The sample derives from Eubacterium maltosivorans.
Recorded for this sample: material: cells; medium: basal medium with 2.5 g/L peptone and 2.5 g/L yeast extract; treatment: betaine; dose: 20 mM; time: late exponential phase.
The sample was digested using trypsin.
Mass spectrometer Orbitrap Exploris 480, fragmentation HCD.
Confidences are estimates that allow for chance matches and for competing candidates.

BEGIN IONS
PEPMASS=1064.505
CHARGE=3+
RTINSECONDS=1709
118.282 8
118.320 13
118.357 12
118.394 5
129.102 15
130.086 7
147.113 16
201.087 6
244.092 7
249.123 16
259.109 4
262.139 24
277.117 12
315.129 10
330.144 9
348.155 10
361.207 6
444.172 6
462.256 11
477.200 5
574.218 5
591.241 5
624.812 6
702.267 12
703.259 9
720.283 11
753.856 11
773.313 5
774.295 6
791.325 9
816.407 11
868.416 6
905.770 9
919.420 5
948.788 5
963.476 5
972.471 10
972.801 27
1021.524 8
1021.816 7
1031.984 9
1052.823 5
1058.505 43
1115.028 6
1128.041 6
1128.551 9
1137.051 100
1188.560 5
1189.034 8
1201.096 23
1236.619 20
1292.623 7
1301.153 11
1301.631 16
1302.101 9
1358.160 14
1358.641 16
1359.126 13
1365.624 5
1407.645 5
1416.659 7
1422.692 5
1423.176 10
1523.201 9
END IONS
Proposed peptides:
1. EFAENEAKPIAQEIDEEERFPQETVDK [0.99]
PTMs: none | Chemical formula: C138H211N35O52 | Calculated monoisotopic mass: 3190.4942 Da | Bonds covered: 16 of 26 | Organism: Eubacterium maltosivorans
Explained peaks: y(1)-H2O 129.102; y(1)-NH3 130.086; y(1) 147.113; internal AE 201.087; internal EN 244.092; a(2) 249.123; b(2)-H2O 259.109; y(2) 262.139; b(2) 277.117; internal AEN 315.129; b(3)-H2O 330.144; b(3) 348.155; y(3) 361.207; internal AENE 444.172; y(4) 462.256; b(4) 477.200; b(5)-NH3 574.218; b(5) 591.241; y(10)++ 624.812; b(6)-H2O 702.267; b(6)-NH3 703.259; b(6) 720.283; y(12)++ 753.856; b(7)-H2O 773.313; b(7)-NH3 774.295; b(7) 791.325; y(7) 816.407; b(8) 919.420; y(24)+++ 948.788; y(8) 963.476; y(25)+++ 972.471; y(25)+++ isotope 972.801; y(17)++ 1031.984; precursor-H2O+++ 1058.505; b(19)++ 1115.028; y(19)-H2O++ 1128.041; y(19)-NH3++ 1128.551; y(19)++ 1137.051; b(20)++ 1188.560; y(20)++ 1201.096; y(21)++ 1236.619; y(22)-NH3++ 1292.623; y(22)++ 1301.153; y(23)++ 1358.160; b(23)++ 1365.624; b(24)-NH3++ 1407.645; y(24)++ 1422.692; b(26)++ 1523.201